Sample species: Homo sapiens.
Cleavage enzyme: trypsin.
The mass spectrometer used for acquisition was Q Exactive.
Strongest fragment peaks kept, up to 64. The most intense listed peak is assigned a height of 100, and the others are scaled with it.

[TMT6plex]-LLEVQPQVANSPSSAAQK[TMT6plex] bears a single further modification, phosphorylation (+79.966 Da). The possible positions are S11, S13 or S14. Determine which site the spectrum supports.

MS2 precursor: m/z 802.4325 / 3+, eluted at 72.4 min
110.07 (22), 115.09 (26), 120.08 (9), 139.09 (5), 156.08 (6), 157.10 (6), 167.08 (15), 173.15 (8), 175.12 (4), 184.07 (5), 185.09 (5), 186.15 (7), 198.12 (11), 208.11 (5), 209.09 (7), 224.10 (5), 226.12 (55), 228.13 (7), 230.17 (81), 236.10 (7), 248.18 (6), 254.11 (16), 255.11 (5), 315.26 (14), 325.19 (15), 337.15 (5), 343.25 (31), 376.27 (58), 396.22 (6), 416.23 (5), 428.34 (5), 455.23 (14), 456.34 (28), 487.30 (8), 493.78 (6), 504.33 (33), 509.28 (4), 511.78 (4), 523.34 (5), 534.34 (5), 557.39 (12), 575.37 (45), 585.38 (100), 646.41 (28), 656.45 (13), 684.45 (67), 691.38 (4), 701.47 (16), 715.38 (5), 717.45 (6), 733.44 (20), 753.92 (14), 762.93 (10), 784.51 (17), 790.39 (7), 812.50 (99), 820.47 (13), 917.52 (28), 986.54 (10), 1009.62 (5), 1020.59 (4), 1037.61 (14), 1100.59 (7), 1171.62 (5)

The answer is S11, corresponding to [TMT6plex]-LLEVQPQVANS[Phospho]PSSAAQK[TMT6plex]. Judged by y6 at 820.47 and y7 at 917.52, the fit is to S11 and not to S13. y5 at 733.44, y6 at 820.47 and y7 at 917.52 will fit S11 but will not fit S14.

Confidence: 99%
Explained peaks: b3 = 585.38 | b5 = 812.50 | whole tag = 230.17 | b4 = 684.45 | y1 = 376.27 | int(QP) = 226.12 | y3 = 575.37 | y2 = 504.33 | b1 = 343.25 | b2 = 456.34 | y7 = 917.52 | y4 = 646.41 | y5 = 733.44 | a5 = 784.51 | int(VQP) = 325.19 | int(PS-H2O) = 167.08 | b7 = 1037.61 | a1 = 315.26 | y6 = 820.47 | a4 = 656.45 | a3 = 557.39 | int(QP-CO) = 198.12 | y8-H3PO4 = 986.54 | y2-NH3 = 487.30 | y9-H3PO4 = 1100.59 | int(VQ) = 228.13 | int(PQVA) = 396.22 | y8-H3PO4 2+ = 493.78 | int(PS-CO) = 157.10 | y10-H3PO4 = 1171.62 | a7 = 1009.62 | a2 = 428.34 | int(PS) = 185.09 | b7-NH3 = 1020.59